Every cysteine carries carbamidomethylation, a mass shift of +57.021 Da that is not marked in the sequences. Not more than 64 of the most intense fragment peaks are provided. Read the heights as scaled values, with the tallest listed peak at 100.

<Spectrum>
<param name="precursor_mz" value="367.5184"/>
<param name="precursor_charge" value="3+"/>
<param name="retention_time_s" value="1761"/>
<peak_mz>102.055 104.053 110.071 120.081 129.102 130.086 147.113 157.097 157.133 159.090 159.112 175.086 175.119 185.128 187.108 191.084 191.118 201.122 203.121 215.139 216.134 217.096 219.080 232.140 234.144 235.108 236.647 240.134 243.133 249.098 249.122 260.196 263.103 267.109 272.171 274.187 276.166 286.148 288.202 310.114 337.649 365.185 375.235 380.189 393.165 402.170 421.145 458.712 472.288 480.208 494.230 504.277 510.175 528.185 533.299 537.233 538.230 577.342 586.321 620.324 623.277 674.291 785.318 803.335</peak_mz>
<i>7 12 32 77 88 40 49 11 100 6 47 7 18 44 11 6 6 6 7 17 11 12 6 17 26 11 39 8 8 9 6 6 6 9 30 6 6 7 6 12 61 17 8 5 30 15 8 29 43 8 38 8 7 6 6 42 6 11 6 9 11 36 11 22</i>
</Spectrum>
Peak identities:
mz,ion
102.055,immonium E
104.053,immonium M
110.071,immonium H
129.102,y1-H2O
130.086,y1-NH3
147.113,y1
157.133,a2
185.128,b2
191.084,internal MS-CO
215.139,internal LE-CO
216.134,y2-H2O
219.080,internal MS
234.144,y2
243.133,internal LE
249.098,internal EH-H2O
267.109,internal EH
310.114,internal HGD
337.649,y6++
365.185,y3
380.189,internal LEH
393.165,y7-H2O++
402.170,y7++
458.712,y8++
480.208,y4
494.230,y9++
537.233,y5
674.291,y6
785.318,y7-H2O
803.335,y7
Best hit: LALEHGDMSK
Chance of being right: 99%
Other contenders: none
Modified residues: none
Monoisotopic mass: 1099.5332 Da
Error: +0.2 ppm
Intensity explained: 62%
Cleavages seen: 9 of 9
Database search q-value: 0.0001
Order not fixed by the main ion series: none

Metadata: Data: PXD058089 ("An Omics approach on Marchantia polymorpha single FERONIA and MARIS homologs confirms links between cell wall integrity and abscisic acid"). The sample under study is from Marchantia polymorpha. Sample conditions: run type: fraction series; material: thallus with rhizoids; pooled conditions: Tak-1, Tak-2, Mpfer-1, Mpmri-1; extract: strong cation exchange fractionation; fraction: SCX fraction 7. Protein cleavage by trypsin. For these measurements the instrument was Q Exactive Plus and fragmentation was done by HCD.